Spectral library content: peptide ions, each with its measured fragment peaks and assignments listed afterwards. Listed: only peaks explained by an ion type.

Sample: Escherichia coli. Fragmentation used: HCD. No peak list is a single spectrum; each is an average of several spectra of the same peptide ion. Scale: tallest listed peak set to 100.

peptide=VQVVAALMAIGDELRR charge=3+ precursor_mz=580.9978
171.150 ... 7.8 "VV-CO internal"
175.120 ... 17.7 "y1"
199.145 ... 6.3 "VV internal"
200.141 ... 11.6 "a2"
211.109 ... 18.8 "b2-NH3"
228.136 ... 62.5 "b2"
327.207 ... 18.7 "b3"
530.781 ... 6.7 "y9 2+"
573.356 ... 10.1 "y4"
587.328 ... 7.9 "y10 2+"
622.847 ... 15.5 "y11 2+"
658.365 ... 38.9 "y12 2+"
707.900 ... 57.5 "y13 2+"
728.373 ... 6.6 "y6-NH3"
757.435 ... 100.0 "y14 2+"
812.951 ... 15.6 "y15-NH3 2+"
821.465 ... 8.5 "y15 2+"
Probability: 99%

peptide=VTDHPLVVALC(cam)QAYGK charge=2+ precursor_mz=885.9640
129.102 ... 27.8 "y1-H2O"
136.076 ... 22.5 "imm(Y)"
147.113 ... 24.9 "y1"
186.124 ... 14.7 "y2-H2O"
204.134 ... 56.2 "y2"
211.144 ... 14.6 "PL internal"
225.098 ... 35.1 "DH-CO internal"
253.093 ... 19.5 "DH internal"
289.096 ... 17.6 "C(cam)Q internal"
310.212 ... 13.3 "PLV internal"
354.140 ... 13.8 "TDH internal"
367.197 ... 50.8 "y3"
425.214 ... 100.0 "a4"
438.234 ... 26.5 "y4"
453.209 ... 88.7 "b4"
454.220 ... 24.7 "b4 M+1"
663.345 ... 24.0 "b6"
726.323 ... 24.1 "y6"
762.414 ... 33.4 "b7"
839.406 ... 15.2 "y7"
861.482 ... 27.2 "b8"
910.444 ... 32.6 "y8"
932.519 ... 30.0 "b9"
1009.513 ... 33.8 "y9"
1045.604 ... 25.5 "b10"
1108.582 ... 18.6 "y10"
1221.666 ... 13.5 "y11"
1318.718 ... 94.7 "y12"
1404.728 ... 14.7 "b13"
Probability: 99%

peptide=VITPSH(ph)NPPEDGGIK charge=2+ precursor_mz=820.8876
129.102 ... 13.7 "y1-H2O"
147.113 ... 21.4 "y1"
185.165 ... 19.4 "a2"
213.160 ... 25.6 "b2"
374.238 ... 23.4 "y4"
664.288 ... 15.1 "y12 2+"
771.898 ... 91.5 "prec-H3PO4 2+"
772.399 ... 100.0 "prec-H3PO4 2+ M+1"
812.415 ... 79.1 "y8"
926.459 ... 19.5 "y9"
Probability: 99%

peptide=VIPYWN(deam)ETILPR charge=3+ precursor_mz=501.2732
136.076 ... 66.7 "imm(Y)"
159.092 ... 34.4 "imm(W)"
175.119 ... 73.3 "y1"
185.165 ... 100.0 "a2"
213.160 ... 30.5 "b2"
255.145 ... 14.3 "y2-NH3"
272.172 ... 36.4 "y2"
385.256 ... 47.7 "y3"
498.340 ... 23.8 "y4"
599.389 ... 30.1 "y5"
843.456 ... 22.0 "y7"
1029.539 ... 23.5 "y8"
Probability: 99%